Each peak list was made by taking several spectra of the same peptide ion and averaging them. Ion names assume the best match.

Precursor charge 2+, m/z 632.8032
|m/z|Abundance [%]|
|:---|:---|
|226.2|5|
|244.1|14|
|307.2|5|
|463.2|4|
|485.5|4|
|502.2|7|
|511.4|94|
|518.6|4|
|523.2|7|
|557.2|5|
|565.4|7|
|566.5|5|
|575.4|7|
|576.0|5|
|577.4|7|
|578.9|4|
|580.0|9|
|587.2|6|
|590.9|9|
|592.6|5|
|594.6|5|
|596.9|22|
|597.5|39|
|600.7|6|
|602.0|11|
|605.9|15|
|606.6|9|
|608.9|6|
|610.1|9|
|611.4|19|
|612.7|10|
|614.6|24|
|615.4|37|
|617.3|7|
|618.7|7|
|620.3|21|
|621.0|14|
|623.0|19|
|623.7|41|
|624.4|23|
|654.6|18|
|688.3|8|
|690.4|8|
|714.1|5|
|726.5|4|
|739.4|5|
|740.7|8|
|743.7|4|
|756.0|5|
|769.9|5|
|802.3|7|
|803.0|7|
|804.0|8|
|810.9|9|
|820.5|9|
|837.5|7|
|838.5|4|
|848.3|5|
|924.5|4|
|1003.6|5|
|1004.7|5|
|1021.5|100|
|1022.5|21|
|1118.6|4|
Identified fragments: 307.2 (y2), 463.2 (y4), 577.4 (y5), 690.4 (y6), 837.5 (y7), 924.5 (y8), 1021.5 (y9), 511.4 (y9^2+), 244.1 (b2), 688.3 (b6), 802.3 (b7), 1118.6 (b10), 820.5 (y7-NH3), 1003.6 (y9-H2O), 226.2 (b2-H2O), 557.2 (b5-H2O), 623.7 (parent-H2O^2+), 838.5 (y7 isotope), 1022.5 (y9 isotope)
Top hit: DQPSFLNGVC[Carbamidomethyl]K
Confidence: firm
Molecular formula: C54H85N15O18S
Protein: Folic acid synthesis protein fol1 (fol1, Q4LB35)
Residues: 344-354

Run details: Sampled organism(s): Schizosaccharomyces pombe. Acquired with CID fragmentation. Expect fragment mass errors of up to 0.5 m/z.